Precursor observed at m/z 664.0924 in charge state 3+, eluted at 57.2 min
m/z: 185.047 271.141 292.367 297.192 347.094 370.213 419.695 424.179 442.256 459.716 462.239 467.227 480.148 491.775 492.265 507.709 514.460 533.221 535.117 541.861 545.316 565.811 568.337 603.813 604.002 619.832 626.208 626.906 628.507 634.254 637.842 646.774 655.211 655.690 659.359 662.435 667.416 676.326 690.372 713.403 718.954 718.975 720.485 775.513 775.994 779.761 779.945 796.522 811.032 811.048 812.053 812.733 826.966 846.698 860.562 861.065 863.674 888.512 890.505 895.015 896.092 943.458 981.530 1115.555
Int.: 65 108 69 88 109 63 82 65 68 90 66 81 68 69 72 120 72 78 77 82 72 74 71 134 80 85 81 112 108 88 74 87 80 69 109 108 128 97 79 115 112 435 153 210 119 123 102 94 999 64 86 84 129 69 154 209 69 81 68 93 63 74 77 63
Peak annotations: [(541.86, "y10^2"), (626.91, "y12^2"), (662.44, "y13^2"), (718.98, "y14^2"), (775.51, "y15^2"), (811.03, "y16^2"), (860.56, "y17^2"), (896.09, "y18^2"), (271.14, "b4"), (370.21, "b5"), (667.42, "b8"), (861.07, "y17^2 isotope")]
Peptide: GAAAVAILAVAVGVALALRRK - 90%
Elemental formula: C90H164N28O22 | Monoisotopic mass: 1989.2575 Da | Mass error: -1.1 ppm | Explained intensity: 37% | Bond coverage: 8 of 20 | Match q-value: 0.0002 | Protein: Bcl-2-like protein 13 (Bcl2l13, P59017) | Protein's organism: Mus musculus | Neutral mass: 1989.255 Da

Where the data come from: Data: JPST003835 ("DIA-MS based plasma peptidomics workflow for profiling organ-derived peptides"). The sample was taken from Mus musculus. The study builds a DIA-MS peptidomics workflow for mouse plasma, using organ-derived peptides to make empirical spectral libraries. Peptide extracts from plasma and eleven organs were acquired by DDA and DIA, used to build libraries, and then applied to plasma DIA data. Sample details: material: liver; extract: endogenous peptide extract. The peptides under study were measured in the absence of a protease digestion step. These spectra were measured on timsTOF HT.